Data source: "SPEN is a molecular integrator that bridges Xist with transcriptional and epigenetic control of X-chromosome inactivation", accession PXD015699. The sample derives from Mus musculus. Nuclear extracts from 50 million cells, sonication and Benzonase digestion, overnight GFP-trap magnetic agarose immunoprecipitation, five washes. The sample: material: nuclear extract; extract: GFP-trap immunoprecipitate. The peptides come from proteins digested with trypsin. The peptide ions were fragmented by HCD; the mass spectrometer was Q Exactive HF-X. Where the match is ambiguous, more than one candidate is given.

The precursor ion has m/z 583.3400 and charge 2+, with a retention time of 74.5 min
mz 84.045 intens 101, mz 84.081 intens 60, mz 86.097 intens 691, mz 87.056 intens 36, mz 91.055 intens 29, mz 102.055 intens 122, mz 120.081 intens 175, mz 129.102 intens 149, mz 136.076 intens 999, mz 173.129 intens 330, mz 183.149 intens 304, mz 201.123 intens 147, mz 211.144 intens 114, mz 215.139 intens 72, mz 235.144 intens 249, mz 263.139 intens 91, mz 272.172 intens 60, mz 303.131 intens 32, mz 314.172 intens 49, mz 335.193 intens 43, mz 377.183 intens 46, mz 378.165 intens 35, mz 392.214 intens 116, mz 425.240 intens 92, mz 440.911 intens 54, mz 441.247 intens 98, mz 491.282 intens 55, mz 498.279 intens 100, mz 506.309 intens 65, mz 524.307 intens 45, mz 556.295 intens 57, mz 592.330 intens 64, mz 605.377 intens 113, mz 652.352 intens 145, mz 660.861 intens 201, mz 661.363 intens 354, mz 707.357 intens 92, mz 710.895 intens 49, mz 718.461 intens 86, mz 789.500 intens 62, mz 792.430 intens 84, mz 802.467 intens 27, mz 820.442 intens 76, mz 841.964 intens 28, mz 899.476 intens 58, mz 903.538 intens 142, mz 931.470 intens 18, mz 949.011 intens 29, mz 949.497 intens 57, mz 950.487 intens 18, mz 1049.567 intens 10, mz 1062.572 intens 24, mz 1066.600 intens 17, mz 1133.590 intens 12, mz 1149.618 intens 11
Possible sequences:
1. VYNALVAFIR (prob. 99%)
Mods: none | Elemental formula: C56H88N14O13 | Precursor mass error: -0.1 ppm | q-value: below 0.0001 | Protein: Threonine--tRNA ligase, mitochondrial (Tars2, Q3UQ84) | Protein positions: 336-345 | Neutral mass: 1164.665 Da | Stretches of unproven order: A7-R10
Peak identities: 86.097 is imm. L/I, 87.056 is imm. N, 120.081 is imm. F, 136.076 is imm. Y, 235.144 is a2, 263.139 is b2, 377.183 is b3, 506.309 is y4, 605.377 is y5, 718.461 is y6, 789.500 is y7, 903.538 is y8, 1049.567 is y9-NH3, 1066.600 is y9
Another precursor seems to contribute: SLSSQLALELDTVGTSK, 3+, precursor 583.65. Ions: 201.123 is b2, 335.193 is y3, 392.214 is y4, 491.282 is y5, 592.330 is y6, 707.357 is y7, 820.442 is y8, 1062.572 is y10